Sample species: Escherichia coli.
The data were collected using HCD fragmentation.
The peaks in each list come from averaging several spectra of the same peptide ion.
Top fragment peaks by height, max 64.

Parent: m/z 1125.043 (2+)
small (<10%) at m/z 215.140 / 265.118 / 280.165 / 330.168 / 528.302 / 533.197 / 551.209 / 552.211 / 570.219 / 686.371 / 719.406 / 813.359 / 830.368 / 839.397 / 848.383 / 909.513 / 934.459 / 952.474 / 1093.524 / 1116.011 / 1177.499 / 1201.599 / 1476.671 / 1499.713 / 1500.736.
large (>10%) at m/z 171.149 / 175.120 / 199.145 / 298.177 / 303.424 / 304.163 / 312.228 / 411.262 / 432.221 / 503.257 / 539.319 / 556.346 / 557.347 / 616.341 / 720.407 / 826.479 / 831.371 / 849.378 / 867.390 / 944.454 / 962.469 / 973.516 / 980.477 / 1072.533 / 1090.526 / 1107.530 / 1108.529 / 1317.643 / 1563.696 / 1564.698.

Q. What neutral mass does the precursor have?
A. 2248.071 Da, from (m/z − 1.00728) × 2.

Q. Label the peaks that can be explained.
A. y1 +R (175.120), y2 +E (304.163), y3 +Q (432.221), y4 +A (503.257), y5 +I (616.341), y7 +PL (826.479), y8 +M[+15.9949] (973.516), y10 +EV (1201.599), y12 +C[+57.0215]D (1476.671), y13 +S (1563.696), b2 +VV (199.145), b3 +L (312.228), b5 +TD (528.302), b7 +SA (686.371), b11 (1177.499), y8-64 (909.513), y13-64 (1499.713), a2 (171.149), internal-LTD (330.168), y13-64 M+1 (1500.736), y13 M+1 (1564.698)

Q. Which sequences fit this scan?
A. VVLTDSASC[+57.0215]DEVM[+15.9949]PLIAQER (very strong)

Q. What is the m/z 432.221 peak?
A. Ion: y3. m/z: 432.221. Corresponds to the last 3 residues (QER), charge 1+.

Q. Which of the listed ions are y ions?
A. y1, y2, y3, y4, y5, y7, y8, y10, y12 and y13.